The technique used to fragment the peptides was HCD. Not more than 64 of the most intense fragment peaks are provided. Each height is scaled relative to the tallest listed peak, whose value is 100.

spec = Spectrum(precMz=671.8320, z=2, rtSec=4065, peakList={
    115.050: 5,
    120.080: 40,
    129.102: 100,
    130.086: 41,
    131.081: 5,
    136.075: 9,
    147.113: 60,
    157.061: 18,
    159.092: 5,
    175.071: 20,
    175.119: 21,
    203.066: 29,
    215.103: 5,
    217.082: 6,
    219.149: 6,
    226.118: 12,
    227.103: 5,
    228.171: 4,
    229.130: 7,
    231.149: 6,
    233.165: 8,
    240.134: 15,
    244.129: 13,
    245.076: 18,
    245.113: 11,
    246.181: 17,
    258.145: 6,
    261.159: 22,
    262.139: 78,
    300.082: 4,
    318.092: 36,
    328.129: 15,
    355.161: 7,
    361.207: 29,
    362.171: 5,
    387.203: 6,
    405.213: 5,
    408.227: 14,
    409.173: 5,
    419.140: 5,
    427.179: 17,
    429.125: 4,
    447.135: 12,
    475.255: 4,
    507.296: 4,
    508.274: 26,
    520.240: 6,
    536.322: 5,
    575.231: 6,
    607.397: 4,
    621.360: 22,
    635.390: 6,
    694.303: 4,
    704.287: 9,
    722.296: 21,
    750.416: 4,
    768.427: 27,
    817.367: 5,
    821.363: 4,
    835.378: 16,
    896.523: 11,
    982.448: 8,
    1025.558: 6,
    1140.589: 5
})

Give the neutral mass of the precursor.
With 1.00728 as the proton mass, (m/z − 1.00728) × 2 = 1341.649 Da.

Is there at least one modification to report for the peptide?
No modification to report.

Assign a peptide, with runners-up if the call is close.
* SDDEKFLFVDK [0.99]

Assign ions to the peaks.
120.080: Imm-F; 129.102: y(1)-18; 130.086: y(1)-17; 147.113: y(1); 175.071: a(2); 203.066: b(2); 215.103: VD internal; 217.082: DE-28 internal; 233.165: FL-28 internal; 240.134: EK-18 internal; 244.129: y(2)-18; 245.076: DE internal; 245.113: y(2)-17; 258.145: EK internal; 261.159: FL internal; 262.139: y(2); 300.082: b(3)-18; 318.092: b(3); 361.207: y(3); 362.171: FVD internal; 387.203: EKF-18 internal; 405.213: EKF internal; 408.227: FLF internal; 419.140: a(4); 429.125: b(4)-18; 447.135: b(4); 475.255: LFVD internal; 507.296: FLFV internal; 508.274: y(4); 520.240: DEKF internal; 536.322: KFLF internal; 575.231: b(5); 621.360: y(5); 694.303: a(6); 704.287: b(6)-18; 722.296: b(6); 750.416: y(6)-18; 768.427: y(6); 817.367: b(7)-18; 835.378: b(7); 896.523: y(7); 982.448: b(8); 1025.558: y(8); 1140.589: y(9)

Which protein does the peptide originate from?
Myosin-11 (MYH11, P35749), residues 8 to 18.

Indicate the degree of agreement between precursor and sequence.
The calculated value is m/z 671.8299, and the resulting error is +3.1 ppm.

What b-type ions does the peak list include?
b2, b3, b4, b5, b6, b7 and b8.